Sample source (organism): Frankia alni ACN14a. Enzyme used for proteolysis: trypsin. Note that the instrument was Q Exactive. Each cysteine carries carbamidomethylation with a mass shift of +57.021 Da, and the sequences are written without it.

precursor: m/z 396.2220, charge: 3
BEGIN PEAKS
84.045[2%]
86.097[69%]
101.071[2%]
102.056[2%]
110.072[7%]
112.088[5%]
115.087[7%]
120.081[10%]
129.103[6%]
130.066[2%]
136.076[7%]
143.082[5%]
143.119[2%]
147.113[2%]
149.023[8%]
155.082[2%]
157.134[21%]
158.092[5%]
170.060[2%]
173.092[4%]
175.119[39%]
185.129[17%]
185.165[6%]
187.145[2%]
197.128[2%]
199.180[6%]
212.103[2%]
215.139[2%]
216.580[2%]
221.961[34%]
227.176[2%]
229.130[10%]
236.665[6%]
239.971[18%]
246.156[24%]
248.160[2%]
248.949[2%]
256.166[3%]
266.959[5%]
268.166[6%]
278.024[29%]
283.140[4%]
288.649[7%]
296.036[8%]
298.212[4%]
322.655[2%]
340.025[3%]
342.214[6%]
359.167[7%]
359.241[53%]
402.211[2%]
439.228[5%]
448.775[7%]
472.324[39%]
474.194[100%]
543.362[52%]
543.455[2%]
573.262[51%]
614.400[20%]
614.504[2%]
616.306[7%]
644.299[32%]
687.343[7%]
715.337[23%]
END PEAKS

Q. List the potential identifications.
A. RSDDVAALLAR (very high, 99%)

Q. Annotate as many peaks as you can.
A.
86.10 imm L/I
112.09 imm R-NH3
115.09 internal AA-CO
143.08 internal AA
157.13 internal AL-CO
158.09 y1-NH3
175.12 y1
185.13 internal AL
199.18 internal LL-CO
227.18 internal LL
229.13 y2-NH3
236.67 y4++
246.16 y2
256.17 internal AAL
298.21 internal ALL
322.66 b6++
342.21 y3-NH3
359.17 b3
359.24 y3
472.32 y4
474.19 b4
543.36 y5
573.26 b5
614.40 y6
616.31 a6
644.30 b6
687.34 a7
715.34 b7